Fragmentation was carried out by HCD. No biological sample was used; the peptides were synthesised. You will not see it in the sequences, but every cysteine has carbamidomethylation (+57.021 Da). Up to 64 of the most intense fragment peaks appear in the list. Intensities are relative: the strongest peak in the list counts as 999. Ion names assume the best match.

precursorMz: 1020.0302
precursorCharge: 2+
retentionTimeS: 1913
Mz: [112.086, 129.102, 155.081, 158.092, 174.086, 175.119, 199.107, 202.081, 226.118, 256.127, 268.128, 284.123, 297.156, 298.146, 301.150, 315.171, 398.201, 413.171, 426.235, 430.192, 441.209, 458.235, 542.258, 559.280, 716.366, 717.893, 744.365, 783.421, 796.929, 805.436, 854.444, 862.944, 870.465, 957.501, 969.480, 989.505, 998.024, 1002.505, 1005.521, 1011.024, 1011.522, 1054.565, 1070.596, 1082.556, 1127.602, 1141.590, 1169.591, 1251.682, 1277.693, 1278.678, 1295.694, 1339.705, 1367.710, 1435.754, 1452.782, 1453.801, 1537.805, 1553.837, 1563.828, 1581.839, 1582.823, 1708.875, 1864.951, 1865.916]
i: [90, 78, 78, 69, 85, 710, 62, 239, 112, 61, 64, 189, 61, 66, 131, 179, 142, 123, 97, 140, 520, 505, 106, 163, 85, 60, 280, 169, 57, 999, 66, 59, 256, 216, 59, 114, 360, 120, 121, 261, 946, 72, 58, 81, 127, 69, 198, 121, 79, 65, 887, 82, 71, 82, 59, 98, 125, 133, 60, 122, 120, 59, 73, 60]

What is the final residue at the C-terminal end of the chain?
Arginine, written R.

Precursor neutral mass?
Taking the proton mass 1.00728 off the m/z and then multiplying by 2 gives 2038.046 Da.

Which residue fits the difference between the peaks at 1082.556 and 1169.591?
The peaks are 87.035 apart, matching serine (S) with residue mass 87.032.

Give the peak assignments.
y16 2+ (805.44); prec-NH3 2+ (1011.52); y13 (1295.69); y1 (175.12); y4-NH3 (441.21); y4 (458.24); b7 (744.37); prec-H2O 2+ (1011.02); y8 (870.47); b2 (202.08); y9 (957.50); b12 (1169.59); internal PGE (284.12); b3 (315.17); y5 (559.28); b4 (430.19); a16 (1553.84); y11 (1127.60); b4-NH3 (413.17); b16 (1581.84); internal PAG (226.12); y5-NH3 (542.26); internal PAGLS (426.24); imm R-NH3 (112.09); a7 (716.37); a2 (174.09); b11 (1082.56); y13-H2O (1277.69); internal PG (155.08); b19 (1864.95); a11 (1054.57); b14 (1367.71); a12 (1141.59); y1-NH3 (158.09); y17-NH3 2+ (854.44); y13-NH3 (1278.68); internal PT (199.11); internal TPG (256.13); b3-H2O (297.16); b16-H2O (1563.83); y14-NH3 2+ (717.89); b10 (969.48); y17 2+ (862.94); y10 (1070.60); y16-NH3 2+ (796.93)

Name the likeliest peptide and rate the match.
NSLDASRPAGLSPTLTPGER
Assignment confidence: 99%